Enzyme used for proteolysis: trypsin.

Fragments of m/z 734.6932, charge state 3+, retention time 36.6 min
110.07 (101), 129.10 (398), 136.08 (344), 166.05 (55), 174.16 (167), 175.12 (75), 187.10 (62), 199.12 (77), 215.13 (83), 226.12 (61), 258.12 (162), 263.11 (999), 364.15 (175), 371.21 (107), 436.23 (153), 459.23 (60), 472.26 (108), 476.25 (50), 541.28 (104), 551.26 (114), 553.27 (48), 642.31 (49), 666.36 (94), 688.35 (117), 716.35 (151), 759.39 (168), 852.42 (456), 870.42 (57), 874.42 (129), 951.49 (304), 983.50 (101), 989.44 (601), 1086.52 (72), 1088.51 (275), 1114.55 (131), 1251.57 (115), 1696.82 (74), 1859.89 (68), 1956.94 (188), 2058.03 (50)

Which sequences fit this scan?
1. HQLSSLADVYVN(deam)DAFGTAHR, probability 99%

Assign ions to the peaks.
{"175.12": "y1", "541.28": "y5", "688.35": "y6", "759.39": "y7", "874.42": "y8", "989.44": "y9", "1088.51": "y10", "1251.57": "y11", "553.27": "b5", "666.36": "b6", "852.42": "b8", "951.49": "b9", "476.25": "b9 2+", "1114.55": "b10", "110.07": "immonium H", "136.08": "immonium Y"}

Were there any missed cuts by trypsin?
It has none.

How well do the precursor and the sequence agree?
Expected m/z 734.6907; deviation +3.5 ppm.